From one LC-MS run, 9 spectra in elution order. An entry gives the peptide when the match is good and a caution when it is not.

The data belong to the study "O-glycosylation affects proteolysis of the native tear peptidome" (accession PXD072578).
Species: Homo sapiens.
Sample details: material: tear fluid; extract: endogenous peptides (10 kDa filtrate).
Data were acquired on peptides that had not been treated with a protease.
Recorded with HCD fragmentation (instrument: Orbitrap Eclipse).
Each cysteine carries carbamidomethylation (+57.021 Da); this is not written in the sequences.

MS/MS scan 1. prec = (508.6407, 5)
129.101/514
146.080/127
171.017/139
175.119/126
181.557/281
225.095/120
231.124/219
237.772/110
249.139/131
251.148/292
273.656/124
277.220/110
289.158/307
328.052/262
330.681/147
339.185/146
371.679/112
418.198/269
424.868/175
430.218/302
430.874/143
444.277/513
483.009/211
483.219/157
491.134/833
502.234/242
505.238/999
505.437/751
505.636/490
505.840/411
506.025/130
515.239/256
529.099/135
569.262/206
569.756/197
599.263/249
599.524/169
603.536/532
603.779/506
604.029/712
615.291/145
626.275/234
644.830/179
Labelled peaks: 505.24: precursor-NH3^5 | 505.44: precursor-NH3^5 isotope | 505.64: precursor-NH3^5 2nd isotope | 505.84: precursor-NH3^5 3rd isotope | 289.16: y2 | 430.22: y10^3 | 418.20: y3 | 515.24: y8-NH3^2 | 626.28: b10^2 | 330.68: y5^2 | 249.14: b2-NH3 | 175.12: y1 | 273.66: y4^2 | 371.68: b6^2
Ranked matches:
1. KHSHHDKHEDNKQEENKENR | probable, 90%
PTMs: none; Molecular formula: C102H159N39O38; Share of listed intensity explained: 38%; Stretches of unproven order: K1-D6, K7-D10, N11-E15

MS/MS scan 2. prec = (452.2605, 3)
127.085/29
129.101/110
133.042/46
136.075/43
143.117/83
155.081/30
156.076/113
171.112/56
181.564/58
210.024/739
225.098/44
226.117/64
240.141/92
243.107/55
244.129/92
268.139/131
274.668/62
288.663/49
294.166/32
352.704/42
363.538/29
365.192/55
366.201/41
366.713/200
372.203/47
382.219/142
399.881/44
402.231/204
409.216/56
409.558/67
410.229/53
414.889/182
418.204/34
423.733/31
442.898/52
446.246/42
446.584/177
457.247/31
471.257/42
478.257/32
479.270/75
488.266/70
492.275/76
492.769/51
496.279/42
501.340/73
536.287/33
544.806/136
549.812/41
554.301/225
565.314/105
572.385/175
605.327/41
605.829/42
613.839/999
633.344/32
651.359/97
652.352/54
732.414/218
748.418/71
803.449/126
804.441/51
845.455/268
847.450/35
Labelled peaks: 613.84: y11^2 | 845.46: y8 | 554.30: y5 | 446.58: precursor-NH3^3 | 382.22: y3-H2O | 565.31: y10^2 | 651.36: y6 | 244.13: y2 | 479.27: internal PQRP | 748.42: y7 | 226.12: y2-H2O | 492.77: y9-NH3^2 | 605.83: y11-NH3^2 isotope | 366.20: y7-NH3^2 | 605.33: y11-NH3^2 | 457.25: y4
Ranked matches:
1. KPQRPPPPGRPQ | confident, 99%
PTMs: none; Molecular formula: C60H99N21O15; Share of listed intensity explained: 38%; Stretches of unproven order: Q3-R4, G9-R10, P11-Q12

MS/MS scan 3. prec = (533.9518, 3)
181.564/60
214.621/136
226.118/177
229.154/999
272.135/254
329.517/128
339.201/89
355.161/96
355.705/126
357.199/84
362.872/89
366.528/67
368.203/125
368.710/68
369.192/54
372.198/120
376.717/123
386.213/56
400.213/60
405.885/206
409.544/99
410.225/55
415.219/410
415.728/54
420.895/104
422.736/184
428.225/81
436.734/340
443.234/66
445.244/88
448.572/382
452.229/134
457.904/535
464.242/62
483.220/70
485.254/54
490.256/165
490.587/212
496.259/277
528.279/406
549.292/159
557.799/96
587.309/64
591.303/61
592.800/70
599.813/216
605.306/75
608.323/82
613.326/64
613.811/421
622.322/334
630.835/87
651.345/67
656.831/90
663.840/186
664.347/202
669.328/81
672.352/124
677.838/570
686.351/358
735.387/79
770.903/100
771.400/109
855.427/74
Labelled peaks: 229.15: y2 | 677.84: b11-NH3^2 | 613.81: b10-NH3^2 | 528.28: precursor-NH3^3 | 686.35: b11^2 | 436.73: b7-NH3^2 | 622.32: b10^2 | 272.14: b2 | 226.12: internal PQ | 549.29: b9-NH3^2 | 214.62: b3^2 | 368.20: b6-NH3^2 | 376.72: b6^2 | 355.16: internal PQE | 557.80: b9^2 | 339.20: y3-H2O | 445.24: b7^2 | 483.22: internal PQEQ | 410.23: b3-H2O | 485.25: b8-NH3^2
Ranked matches:
1. RDRPARHPQEQPL | confident, 99%
PTMs: none; Molecular formula: C67H110N26O20; Share of listed intensity explained: 46%; Stretches of unproven order: R1-D2, P4-R6, P8-Q9, P12-L13

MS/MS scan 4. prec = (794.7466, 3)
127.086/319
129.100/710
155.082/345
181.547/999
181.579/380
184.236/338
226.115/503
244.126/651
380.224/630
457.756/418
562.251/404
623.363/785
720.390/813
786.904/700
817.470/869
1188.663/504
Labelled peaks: 817.47: y8 | 720.39: y7 | 623.36: y6 | 244.13: y2 | 380.22: internal PPGK | 457.76: y9^2
Ranked matches:
1. KPQGPPPQGGNQPQGPPPPPGKPQ | possible, 60%

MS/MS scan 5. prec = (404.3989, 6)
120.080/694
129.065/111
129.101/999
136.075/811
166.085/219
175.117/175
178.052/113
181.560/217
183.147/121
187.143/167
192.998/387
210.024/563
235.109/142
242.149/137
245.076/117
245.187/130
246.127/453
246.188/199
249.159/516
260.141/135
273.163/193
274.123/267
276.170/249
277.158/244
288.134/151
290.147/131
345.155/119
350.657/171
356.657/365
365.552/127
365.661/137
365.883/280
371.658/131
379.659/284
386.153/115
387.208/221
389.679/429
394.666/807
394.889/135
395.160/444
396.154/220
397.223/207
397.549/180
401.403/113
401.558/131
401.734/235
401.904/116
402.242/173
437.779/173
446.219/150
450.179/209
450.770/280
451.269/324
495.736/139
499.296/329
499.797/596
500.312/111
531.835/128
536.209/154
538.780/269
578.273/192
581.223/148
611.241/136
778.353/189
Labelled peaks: 136.08: imm Y | 389.68: y6^2 | 538.78: y9^2 | 450.18: y3 | 397.22: y10^3 | 578.27: y4 | 778.35: y6 | 175.12: y1 | 446.22: y7^2 | 290.15: y2 | 401.56: precursor-NH3^6 | 345.16: y5-H2O^2 | 401.40: precursor-H2O^6
Ranked matches:
1. YEKRVLITKTLGKIAEKCDR | probable, 90%
PTMs: only the fixed ones; Molecular formula: C106H185N31O31S; Share of listed intensity explained: 19%; Stretches of unproven order: Y1-T10, G12-K13, A15-E16

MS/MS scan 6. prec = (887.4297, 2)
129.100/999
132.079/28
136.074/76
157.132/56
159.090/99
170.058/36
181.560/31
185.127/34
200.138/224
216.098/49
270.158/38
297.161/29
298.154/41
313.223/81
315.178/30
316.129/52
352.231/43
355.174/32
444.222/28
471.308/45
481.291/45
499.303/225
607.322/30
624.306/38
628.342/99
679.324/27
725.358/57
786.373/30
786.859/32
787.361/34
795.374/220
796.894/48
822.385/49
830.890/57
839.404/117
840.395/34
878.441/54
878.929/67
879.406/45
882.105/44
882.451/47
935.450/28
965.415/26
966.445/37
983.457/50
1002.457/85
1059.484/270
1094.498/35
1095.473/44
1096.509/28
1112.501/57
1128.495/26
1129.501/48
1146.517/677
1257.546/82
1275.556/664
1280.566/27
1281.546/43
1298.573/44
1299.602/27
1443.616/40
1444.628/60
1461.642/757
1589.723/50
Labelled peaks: 1461.64: y12 | 1146.52: y10 | 1275.56: y11 | 1059.48: y9 | 499.30: b4 | 200.14: internal AK | 795.37: y13^2 | 839.40: y7 | 159.09: imm W | 628.34: b5 | 1002.46: y8 | 1257.55: y11-H2O | 313.22: b3 | 136.07: imm Y | 878.93: precursor-NH3^2 | 1444.63: y12-NH3 | 830.89: y14^2 | 725.36: y6 | 157.13: a2 | 878.44: precursor-H2O^2 | 316.13: internal WE | 1589.72: y13 | 822.39: y7-NH3 | 216.10: internal NT | 796.89: b14^2 | 1129.50: y10-NH3 | 481.29: b4-H2O | 471.31: a4 | 1443.62: y12-H2O | 624.31: y5 | 787.36: y13-NH3^2 isotope | 185.13: b2 | 786.86: y13-NH3^2 | 786.37: y13-H2O^2 | 935.45: b8 | 444.22: internal KWE | 1128.50: y10-H2O
Ranked matches:
1. LAKWESGYNTRATNY | confident, 99%
PTMs: none; Molecular formula: C79H116N22O25; Share of listed intensity explained: 71%; Stretches of unproven order: R11-N14

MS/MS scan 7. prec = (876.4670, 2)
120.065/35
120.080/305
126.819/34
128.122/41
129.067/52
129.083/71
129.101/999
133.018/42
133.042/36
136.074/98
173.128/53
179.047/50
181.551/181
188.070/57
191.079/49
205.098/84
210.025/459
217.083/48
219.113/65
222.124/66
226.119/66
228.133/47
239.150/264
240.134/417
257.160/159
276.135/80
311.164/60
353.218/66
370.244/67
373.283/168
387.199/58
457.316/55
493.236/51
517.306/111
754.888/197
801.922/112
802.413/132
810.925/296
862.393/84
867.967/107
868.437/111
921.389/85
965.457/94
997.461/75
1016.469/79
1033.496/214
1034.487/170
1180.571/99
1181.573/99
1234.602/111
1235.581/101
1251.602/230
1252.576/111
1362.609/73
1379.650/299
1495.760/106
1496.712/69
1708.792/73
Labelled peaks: 240.13: b2-NH3 | 120.08: imm F | 1379.65: b12 | 810.93: b14^2 | 239.15: b2-H2O | 1251.60: b11 | 1033.50: b9 | 373.28: y3 | 257.16: b2 | 802.41: b14-NH3^2 | 801.92: b14-H2O^2 | 517.31: b4 | 867.97: precursor-NH3^2 | 1495.76: y13 | 1180.57: b10 | 1181.57: b10 isotope | 276.14: internal QF | 1016.47: b9-NH3 | 1362.61: b12-NH3 | 370.24: internal QKL | 219.11: internal FA | 387.20: b3-NH3 | 217.08: internal SE
Ranked matches:
1. KQFIENGSEFAQKLL | confident, 98%
PTMs: none; Molecular formula: C80H126N20O24; Share of listed intensity explained: 47%; Stretches of unproven order: K1-Q2, F3-I4, E5-E9, K13-L14

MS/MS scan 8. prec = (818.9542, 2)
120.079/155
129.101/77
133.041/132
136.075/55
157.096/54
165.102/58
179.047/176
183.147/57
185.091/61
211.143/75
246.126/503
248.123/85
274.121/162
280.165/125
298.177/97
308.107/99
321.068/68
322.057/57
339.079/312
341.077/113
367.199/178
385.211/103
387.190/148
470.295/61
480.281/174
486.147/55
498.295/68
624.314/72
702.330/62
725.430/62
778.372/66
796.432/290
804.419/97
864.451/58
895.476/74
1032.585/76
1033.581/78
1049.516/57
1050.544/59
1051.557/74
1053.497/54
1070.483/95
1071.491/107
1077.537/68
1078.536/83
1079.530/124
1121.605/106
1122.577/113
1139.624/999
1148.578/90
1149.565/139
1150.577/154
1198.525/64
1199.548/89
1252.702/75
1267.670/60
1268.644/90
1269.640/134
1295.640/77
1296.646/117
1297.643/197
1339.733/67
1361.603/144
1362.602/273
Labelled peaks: 1139.62: y11 | 796.43: y8 | 367.20: b4-H2O | 480.28: b5-H2O | 120.08: imm F | 387.19: y4 | 280.17: b3-H2O | 1122.58: y11-NH3 | 1121.61: y11-H2O | 385.21: b4 | 298.18: b3 | 1252.70: y12 | 498.30: b5 | 1339.73: y13 | 185.09: b2 | 470.30: a5 | 157.10: a2
Ranked matches:
1. SPLSLPFVPGRVPPSS | probable, 90%
PTMs: none; Molecular formula: C76H121N19O21; Share of listed intensity explained: 36%; Stretches of unproven order: S1-P2, P6-V8, P9-V12, P13-S16
Probably co-isolated: CIYQGRLWAFCC, charge 2, m/z 817.36; its peaks: 179.05: y1 | 274.12: b2 | 339.08: y2 | 486.15: y3 | 778.37: b6 | 1077.54: b8 | 1295.64: b10

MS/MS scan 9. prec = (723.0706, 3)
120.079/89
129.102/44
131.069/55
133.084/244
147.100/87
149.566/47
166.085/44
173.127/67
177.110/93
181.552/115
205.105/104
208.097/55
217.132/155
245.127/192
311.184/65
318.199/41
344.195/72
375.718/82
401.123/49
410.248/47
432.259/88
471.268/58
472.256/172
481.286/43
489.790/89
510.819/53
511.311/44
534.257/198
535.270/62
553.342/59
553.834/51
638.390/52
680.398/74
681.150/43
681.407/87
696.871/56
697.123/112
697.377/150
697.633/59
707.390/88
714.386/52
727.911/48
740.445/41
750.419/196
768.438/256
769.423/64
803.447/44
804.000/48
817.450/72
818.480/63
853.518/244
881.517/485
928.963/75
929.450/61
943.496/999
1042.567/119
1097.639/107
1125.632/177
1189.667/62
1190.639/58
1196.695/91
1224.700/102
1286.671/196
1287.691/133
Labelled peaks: 943.50: y9 | 881.52: b8 | 768.44: b7 | 853.52: a8 | 534.26: y5 | 1286.67: y12 | 750.42: b7-H2O | 245.13: internal PF | 1125.63: b10 | 472.26: y9^2 | 217.13: internal PF-CO | 1042.57: y10 | 1097.64: a10 | 1224.70: b11 | 120.08: imm F | 489.79: b9^2 | 432.26: b8-H2O^2 | 681.41: b6 | 375.72: b7-H2O^2 | 344.20: internal PFV | 311.18: internal PGR | 471.27: b4 | 410.25: internal VPGR | 166.09: y1 | 481.29: b9-NH3^2 | 740.45: a7
Ranked matches:
1. RLNSPLSLPFVPGRVPPSSF | probable, 90%
PTMs: none; Molecular formula: C101H159N27O26; Share of listed intensity explained: 61%; Stretches of unproven order: R1-S4, P5-L6, P12-V15, P16-S19